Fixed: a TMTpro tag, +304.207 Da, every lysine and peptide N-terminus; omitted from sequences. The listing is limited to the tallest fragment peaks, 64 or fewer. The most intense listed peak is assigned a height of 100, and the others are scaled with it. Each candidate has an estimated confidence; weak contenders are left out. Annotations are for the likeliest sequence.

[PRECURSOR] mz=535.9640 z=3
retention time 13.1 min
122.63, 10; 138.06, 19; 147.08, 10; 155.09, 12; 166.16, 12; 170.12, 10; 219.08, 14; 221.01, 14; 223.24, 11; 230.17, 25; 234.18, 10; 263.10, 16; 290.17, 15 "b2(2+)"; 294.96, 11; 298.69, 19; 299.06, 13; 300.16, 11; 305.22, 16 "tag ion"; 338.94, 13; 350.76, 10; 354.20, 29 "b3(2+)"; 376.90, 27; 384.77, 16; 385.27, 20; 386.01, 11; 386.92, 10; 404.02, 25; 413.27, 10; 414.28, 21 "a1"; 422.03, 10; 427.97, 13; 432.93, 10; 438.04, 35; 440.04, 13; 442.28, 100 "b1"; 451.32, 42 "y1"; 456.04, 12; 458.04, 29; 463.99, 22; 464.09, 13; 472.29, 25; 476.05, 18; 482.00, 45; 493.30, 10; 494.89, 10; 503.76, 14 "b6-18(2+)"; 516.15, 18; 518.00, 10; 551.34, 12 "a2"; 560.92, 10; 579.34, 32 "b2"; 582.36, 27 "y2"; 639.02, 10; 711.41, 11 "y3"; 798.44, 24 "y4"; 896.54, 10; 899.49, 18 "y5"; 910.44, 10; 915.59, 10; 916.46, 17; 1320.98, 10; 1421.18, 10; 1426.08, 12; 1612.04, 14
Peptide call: HHQTSEMK (confident)
Mods: only the fixed ones | Chemical formula: C56[13C]14H114N16[15N]4O20S | Monoisotopic mass: 1604.8590 Da | Intensity explained: 32% | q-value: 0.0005 | From protein: Zinc transporter ZIP9 (Slc39a9, Q8BFU1) | Neutral mass: 1604.870 Da

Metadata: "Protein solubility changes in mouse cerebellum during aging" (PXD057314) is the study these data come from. Organism(s): Mus musculus. Sample details: run type: fraction series; material: cerebellum; fraction: 64. Protein digestion was performed with trypsin. The fragmentation method was HCD, and the measurements were made on Orbitrap Exploris 480.